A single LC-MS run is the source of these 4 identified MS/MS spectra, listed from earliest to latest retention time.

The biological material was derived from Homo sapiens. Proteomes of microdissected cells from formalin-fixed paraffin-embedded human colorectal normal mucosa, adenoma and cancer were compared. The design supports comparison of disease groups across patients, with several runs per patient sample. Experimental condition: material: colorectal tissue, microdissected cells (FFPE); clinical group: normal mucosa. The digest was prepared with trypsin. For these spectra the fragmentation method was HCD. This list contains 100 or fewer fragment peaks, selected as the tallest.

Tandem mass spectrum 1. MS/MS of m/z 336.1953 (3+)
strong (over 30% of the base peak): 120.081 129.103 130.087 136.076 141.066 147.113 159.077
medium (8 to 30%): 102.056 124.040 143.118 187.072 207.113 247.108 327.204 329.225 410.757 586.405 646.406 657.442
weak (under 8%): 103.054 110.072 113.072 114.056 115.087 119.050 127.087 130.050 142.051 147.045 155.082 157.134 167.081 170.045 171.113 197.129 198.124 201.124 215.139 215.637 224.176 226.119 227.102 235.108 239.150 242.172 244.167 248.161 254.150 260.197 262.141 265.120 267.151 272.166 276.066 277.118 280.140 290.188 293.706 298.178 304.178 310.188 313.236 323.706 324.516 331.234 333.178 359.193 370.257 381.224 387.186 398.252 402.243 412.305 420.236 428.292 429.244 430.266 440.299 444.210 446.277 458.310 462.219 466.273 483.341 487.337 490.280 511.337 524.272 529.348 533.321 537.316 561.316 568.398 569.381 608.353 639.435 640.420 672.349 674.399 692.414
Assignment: GEYAVRAIK
Chance of being right: 0.99
Other possibilities: -
Theoretical neutral mass: 1005.5607 Da
Order not shown by the fragments: G1-E2
Assignments:
136.076  imm Y
159.077  a2
147.113  y1
130.087  y1-NH3
129.103  y1-H2O
329.225  y6²⁺
207.113  internal YA-CO
657.442  y6
410.757  y7²⁺
102.056  imm E
143.118  internal AV-CO
187.072  b2
586.405  y5
235.108  internal YA
293.706  y5²⁺
487.337  y4
490.280  internal YAVR
260.197  y2
398.252  internal AVRA
640.420  y6-NH3
569.381  y5-NH3
466.273  y8-H2O²⁺
171.113  internal AV
402.243  y7-NH3²⁺
440.299  internal VRAI
331.234  y3

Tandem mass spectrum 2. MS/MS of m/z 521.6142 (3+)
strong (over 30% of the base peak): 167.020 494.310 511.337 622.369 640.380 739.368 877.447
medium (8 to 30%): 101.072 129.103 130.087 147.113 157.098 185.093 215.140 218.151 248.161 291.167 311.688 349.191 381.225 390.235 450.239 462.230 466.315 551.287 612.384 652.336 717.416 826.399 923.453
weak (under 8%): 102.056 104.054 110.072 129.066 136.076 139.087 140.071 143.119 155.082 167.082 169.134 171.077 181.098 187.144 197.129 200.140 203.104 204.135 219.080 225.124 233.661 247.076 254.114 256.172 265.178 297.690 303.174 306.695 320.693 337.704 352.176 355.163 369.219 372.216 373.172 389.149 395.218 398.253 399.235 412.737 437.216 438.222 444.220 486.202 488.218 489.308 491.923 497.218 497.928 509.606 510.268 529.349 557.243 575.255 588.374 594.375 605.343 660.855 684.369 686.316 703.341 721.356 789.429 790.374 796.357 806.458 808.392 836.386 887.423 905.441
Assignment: ELRLQPSSTTTMAK
Chance of being right: 0.99
Other possibilities: -
Theoretical neutral mass: 1561.8134 Da
Order not shown by the fragments: E1-L2, L4-Q5
Assignments:
640.380  b5
511.337  internal LRLQ
622.369  b5-H2O
494.310  b4-H2O
739.368  y7
381.225  b3-H2O
147.113  y1
462.230  y9²⁺
923.453  y9
826.399  y8
157.098  internal PS-CO
129.103  y1-H2O
652.336  y6
551.287  y5
101.072  imm Q
218.151  y2
185.093  internal PS
450.239  y4
311.688  b5-H2O²⁺
612.384  a5
349.191  y3
130.087  y1-NH3
215.140  a2
399.235  b3
167.082  internal PS-H2O
320.693  b5²⁺
373.172  internal PSST
721.356  y7-H2O
905.441  y9-H2O
102.056  a1
104.054  imm M
369.219  b6²⁺
412.737  b7²⁺
225.124  b2-H2O
808.392  y8-H2O
203.104  internal TT
200.140  y2-H2O
398.253  internal RLQ
660.855  y12²⁺
806.458  b7-H2O

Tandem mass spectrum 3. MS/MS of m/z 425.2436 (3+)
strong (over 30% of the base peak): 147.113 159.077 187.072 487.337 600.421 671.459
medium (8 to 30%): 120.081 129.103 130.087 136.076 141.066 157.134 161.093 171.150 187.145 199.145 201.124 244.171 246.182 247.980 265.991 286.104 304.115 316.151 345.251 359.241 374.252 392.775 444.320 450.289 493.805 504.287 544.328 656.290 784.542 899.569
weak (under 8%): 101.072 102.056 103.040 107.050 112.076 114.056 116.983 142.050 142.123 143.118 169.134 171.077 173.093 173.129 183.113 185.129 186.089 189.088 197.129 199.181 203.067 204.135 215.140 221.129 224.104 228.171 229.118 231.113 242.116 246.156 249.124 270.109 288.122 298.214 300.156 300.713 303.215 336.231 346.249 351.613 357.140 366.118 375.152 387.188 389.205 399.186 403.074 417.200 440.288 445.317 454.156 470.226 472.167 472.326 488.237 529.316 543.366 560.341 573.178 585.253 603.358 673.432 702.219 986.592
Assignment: DATSDLAIIARK
Chance of being right: 0.99
Other possibilities: -
Theoretical neutral mass: 1272.7038 Da
Order not shown by the fragments: D1-A2
Assignments:
159.077  a2
487.337  y4
600.421  y5
671.459  y6
147.113  y1
187.072  b2
374.252  y3
304.115  internal TSD
544.328  y10²⁺
129.103  y1-H2O
493.805  y9²⁺
130.087  y1-NH3
286.104  internal TSD-H2O
201.124  internal DL-CO
899.569  y8
161.093  internal TS-CO
656.290  b7-H2O
157.134  internal LA-CO
392.775  y7²⁺
450.289  y8²⁺
244.171  y4²⁺
316.151  internal SDL
784.542  y7
189.088  internal TS
387.188  internal SDLA
229.118  internal DL
585.253  b6-H2O
185.129  internal LA
171.077  internal TS-H2O
300.713  y5²⁺
417.200  internal TSDL
336.231  y6²⁺
300.156  internal DLA
472.167  b5-H2O
203.067  internal SD
303.215  y2
298.214  internal LAI
288.122  b3
357.140  b4-H2O
375.152  b4
173.093  internal AT
270.109  b3-H2O

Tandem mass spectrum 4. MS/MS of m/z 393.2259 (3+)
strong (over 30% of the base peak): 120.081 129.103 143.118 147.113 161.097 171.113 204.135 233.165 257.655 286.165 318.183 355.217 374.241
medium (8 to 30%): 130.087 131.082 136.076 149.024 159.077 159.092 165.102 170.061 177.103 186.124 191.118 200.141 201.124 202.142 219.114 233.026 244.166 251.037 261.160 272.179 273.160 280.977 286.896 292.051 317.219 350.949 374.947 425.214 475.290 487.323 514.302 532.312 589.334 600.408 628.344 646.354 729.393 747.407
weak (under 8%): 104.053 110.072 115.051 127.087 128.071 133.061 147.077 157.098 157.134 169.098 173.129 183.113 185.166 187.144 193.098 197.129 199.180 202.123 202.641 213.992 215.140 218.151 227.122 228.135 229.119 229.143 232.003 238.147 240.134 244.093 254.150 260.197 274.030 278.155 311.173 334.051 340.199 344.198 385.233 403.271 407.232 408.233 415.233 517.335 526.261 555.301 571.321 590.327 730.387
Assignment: VAFITGGGTGLGK
Chance of being right: 0.99
Other possibilities: -
Theoretical neutral mass: 1176.6503 Da
Order not shown by the fragments: V1-A2
Assignments:
120.081  imm F
129.103  y1-H2O
147.113  y1
204.135  y2
257.655  y6-H2O²⁺
374.241  y4
171.113  b2
233.165  internal FI-CO
318.183  b3
286.165  y7-H2O²⁺
143.118  a2
646.354  b7
130.087  y1-NH3
532.312  b5
628.344  b7-H2O
729.393  y9-H2O
589.334  b6
219.114  internal AF
514.302  b5-H2O
317.219  y3
159.077  internal TG
475.290  y5
747.407  y9
191.118  internal AF-CO
261.160  internal FI
186.124  y2-H2O
131.082  internal TG-CO
215.140  internal IT
115.051  internal GG
571.321  b6-H2O
228.135  internal GLG
730.387  y9-NH3
197.129  internal IT-H2O
238.147  y5²⁺
229.143  y5-H2O²⁺
187.144  internal IT-CO